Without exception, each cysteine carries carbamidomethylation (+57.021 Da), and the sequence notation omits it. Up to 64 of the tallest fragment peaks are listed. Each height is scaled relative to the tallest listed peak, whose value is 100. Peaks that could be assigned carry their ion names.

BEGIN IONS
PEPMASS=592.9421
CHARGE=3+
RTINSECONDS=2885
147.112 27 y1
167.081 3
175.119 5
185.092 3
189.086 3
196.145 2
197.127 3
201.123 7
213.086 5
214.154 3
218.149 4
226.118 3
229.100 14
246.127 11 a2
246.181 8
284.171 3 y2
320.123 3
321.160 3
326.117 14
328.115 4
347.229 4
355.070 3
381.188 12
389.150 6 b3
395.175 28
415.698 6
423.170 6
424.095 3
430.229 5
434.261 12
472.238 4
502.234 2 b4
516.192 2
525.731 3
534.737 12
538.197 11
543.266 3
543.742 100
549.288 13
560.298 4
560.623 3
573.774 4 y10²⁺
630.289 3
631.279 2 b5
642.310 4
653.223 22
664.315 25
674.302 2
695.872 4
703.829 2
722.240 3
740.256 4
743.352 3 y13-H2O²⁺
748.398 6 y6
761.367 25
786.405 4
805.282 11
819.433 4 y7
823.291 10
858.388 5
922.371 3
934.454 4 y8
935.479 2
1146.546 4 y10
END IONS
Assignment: CIDLEPDN(deam)ATTYVHK [85%]
Modifications: deamidation on N8; Explained intensity: 14%; Backbone bonds with an ion: 8 of 14; Neutral mass: 1775.804 Da; Order taken from the database: C1-D3, P6-D7, T10-V13

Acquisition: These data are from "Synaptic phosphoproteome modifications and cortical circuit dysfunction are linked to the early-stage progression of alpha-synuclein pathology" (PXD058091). The sample was taken from Mus musculus. The sample: strain: C57; material: sensorimotor cortex homogenate; treatment: alpha-synuclein preformed fibrils; time: 3 months post-injection; extract: phosphopeptide enrichment (PolyMAC). Cleavage enzyme: trypsin. The mass spectrometer used was Orbitrap Fusion Lumos, with HCD as the fragmentation method.